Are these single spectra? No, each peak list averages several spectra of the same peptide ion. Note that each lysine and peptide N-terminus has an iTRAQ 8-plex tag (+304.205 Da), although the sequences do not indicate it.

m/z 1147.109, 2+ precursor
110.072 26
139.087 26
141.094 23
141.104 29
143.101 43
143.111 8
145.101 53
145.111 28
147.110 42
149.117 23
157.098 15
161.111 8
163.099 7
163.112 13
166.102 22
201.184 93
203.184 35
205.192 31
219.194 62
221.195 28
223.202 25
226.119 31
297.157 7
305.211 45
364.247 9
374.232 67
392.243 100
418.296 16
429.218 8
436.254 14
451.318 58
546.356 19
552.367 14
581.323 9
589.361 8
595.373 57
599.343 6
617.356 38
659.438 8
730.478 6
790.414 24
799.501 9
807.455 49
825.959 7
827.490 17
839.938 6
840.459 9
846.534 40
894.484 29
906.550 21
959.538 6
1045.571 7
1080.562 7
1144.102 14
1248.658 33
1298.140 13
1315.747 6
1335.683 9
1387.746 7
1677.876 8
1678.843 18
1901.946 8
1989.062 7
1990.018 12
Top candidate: SPQPLMSPAWSPDGSK
Probability: 99%
Also possible: none found
Modified residues: only the fixed ones
Formula: C88[13C]14H161N25[15N]2O30S
Calculated monoisotopic mass: 2292.2034 Da
Share of listed intensity explained: 35%
Species: Escherichia coli
Order not fixed by the main ion series: P2-Q3, P8-A9, P12-D13, G14-S15
Peak labels:
| m/z | ion |
|---|---|
| 451.318 | y1 |
| 595.373 | y3 |
| 807.455 | y5 |
| 894.484 | y6 |
| 1080.562 | y7 |
| 1248.658 | y9 |
| 1335.683 | y10 |
| 790.414 | y12^2+ |
| 1901.946 | y15 |
| 392.243 | b1 |
| 617.356 | b3 |
| 827.490 | b5 |
| 1045.571 | b7 |
| 599.343 | b3-H2O |
| 364.247 | a1 |
| 589.361 | a3 |
| 799.501 | a5 |
| 429.218 | int. PLMS |
| 436.254 | int. PQPL |
| 305.211 | tag ion |

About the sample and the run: The sample derives from Escherichia coli. Acquired with HCD fragmentation.